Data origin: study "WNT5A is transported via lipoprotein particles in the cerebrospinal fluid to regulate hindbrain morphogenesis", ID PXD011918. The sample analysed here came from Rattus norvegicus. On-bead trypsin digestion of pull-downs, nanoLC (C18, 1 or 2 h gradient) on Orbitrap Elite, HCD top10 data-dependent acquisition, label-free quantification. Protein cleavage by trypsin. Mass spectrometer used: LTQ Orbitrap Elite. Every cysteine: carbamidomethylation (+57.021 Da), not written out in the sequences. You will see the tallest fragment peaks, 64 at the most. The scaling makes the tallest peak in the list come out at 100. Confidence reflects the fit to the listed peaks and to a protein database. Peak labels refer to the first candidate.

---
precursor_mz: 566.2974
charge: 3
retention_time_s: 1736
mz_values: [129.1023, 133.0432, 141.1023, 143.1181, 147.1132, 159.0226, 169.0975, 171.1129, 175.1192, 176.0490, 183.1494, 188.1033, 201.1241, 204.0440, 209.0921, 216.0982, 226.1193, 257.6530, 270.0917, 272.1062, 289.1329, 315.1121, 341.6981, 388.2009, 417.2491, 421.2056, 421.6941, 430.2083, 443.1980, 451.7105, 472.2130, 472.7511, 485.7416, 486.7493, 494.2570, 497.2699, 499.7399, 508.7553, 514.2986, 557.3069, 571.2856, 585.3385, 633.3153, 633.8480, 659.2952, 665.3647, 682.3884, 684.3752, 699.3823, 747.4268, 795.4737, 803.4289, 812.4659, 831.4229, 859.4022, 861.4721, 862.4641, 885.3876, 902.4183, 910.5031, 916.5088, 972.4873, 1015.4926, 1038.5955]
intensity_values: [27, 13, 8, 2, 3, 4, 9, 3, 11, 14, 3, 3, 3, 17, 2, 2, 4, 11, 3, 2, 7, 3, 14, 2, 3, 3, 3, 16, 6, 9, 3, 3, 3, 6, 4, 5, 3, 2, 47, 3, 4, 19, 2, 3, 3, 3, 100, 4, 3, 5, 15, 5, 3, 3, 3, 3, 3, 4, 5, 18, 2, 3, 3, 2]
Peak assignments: 133.0432 Imm-C(cam), 141.1023 int. PA-CO, 169.0975 int. PA, 175.1192 y1, 176.0490 a1, 204.0440 b1, 257.6530 y4++, 315.1121 b2-NH3, 341.6981 y6++, 417.2491 y3, 443.1980 b7-NH3++, 451.7105 b7++, 472.2130 int. NNKD, 497.2699 y4-NH3, 499.7399 b8-NH3++, 514.2986 y4, 585.3385 y5, 633.8480 y11++, 659.2952 b5, 665.3647 y6-NH3, 682.3884 y6, 747.4268 y13++, 795.4737 y7, 885.3876 b7-NH3, 902.4183 b7, 910.5031 y8, 1015.4926 b8, 1038.5955 y9
Plausible peptides:
#1 (carb)-CKVNNKDLPAPIER - 0.85
#2 another sequence or form - 0.15
Monoisotopic mass: 1695.8726 Da; Error: -1.3 ppm; Share of listed intensity explained: 70%; Backbone bonds with an ion: 10 of 13; Neutral mass: 1695.870 Da